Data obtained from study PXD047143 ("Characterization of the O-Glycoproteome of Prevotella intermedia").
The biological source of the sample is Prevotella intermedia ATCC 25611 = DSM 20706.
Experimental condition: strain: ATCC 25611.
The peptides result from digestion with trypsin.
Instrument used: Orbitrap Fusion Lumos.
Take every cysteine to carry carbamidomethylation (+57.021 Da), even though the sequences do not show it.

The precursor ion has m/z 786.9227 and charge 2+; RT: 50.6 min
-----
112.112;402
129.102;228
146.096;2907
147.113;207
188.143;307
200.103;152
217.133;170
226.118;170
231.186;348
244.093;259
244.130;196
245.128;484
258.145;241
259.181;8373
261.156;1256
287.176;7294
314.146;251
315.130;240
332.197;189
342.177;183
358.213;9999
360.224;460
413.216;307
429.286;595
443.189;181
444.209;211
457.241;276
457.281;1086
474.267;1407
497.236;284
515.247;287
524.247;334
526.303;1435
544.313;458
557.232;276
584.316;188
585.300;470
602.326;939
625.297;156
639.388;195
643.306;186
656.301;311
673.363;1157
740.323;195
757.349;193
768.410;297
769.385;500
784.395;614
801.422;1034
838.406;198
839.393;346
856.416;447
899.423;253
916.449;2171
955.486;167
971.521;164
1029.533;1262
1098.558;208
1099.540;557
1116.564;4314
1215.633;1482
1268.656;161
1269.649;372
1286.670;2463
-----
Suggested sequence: (+26)-IFAVSIDQAQNVNK (moderate, 75%); none of these (very low, 25%)
Measured neutral mass: 1571.831 Da
Peak assignments:
-----
112.112;402 "a1"
129.102;228 "y1-H2O"
146.096;2907 "none"
147.113;207 "y1"
188.143;307 "none"
200.103;152 "internal QA"
217.133;170 "none"
226.118;170 "none"
231.186;348 "none"
244.093;259 "internal DQ"
244.130;196 "y2-NH3"
245.128;484 "none"
258.145;241 "internal AVS"
259.181;8373 "a2"
261.156;1256 "y2"
287.176;7294 "b2"
314.146;251 "internal AQN"
315.130;240 "internal DQA"
332.197;189 "none"
342.177;183 "internal QNV"
358.213;9999 "b3"
360.224;460 "y3"
413.216;307 "internal AQNV"
429.286;595 "a4"
443.189;181 "internal DQAQ"
444.209;211 "internal SIDQ"
457.241;276 "y4-NH3"
457.281;1086 "b4"
474.267;1407 "y4"
497.236;284 "none"
515.247;287 "none"
524.247;334 "none"
526.303;1435 "b5-H2O"
544.313;458 "b5"
557.232;276 "none"
584.316;188 "none"
585.300;470 "y5-NH3"
602.326;939 "y5"
625.297;156 "none"
639.388;195 "b6-H2O"
643.306;186 "none"
656.301;311 "none"
673.363;1157 "y6"
740.323;195 "none"
757.349;193 "none"
768.410;297 "none"
769.385;500 "none"
784.395;614 "y7-NH3"
801.422;1034 "y7"
838.406;198 "none"
839.393;346 "none"
856.416;447 "none"
899.423;253 "y8-NH3"
916.449;2171 "y8"
955.486;167 "none"
971.521;164 "b9"
1029.533;1262 "y9"
1098.558;208 "y10-H2O"
1099.540;557 "y10-NH3"
1116.564;4314 "y10"
1215.633;1482 "y11"
1268.656;161 "y12-H2O"
1269.649;372 "y12-NH3"
1286.670;2463 "y12"
-----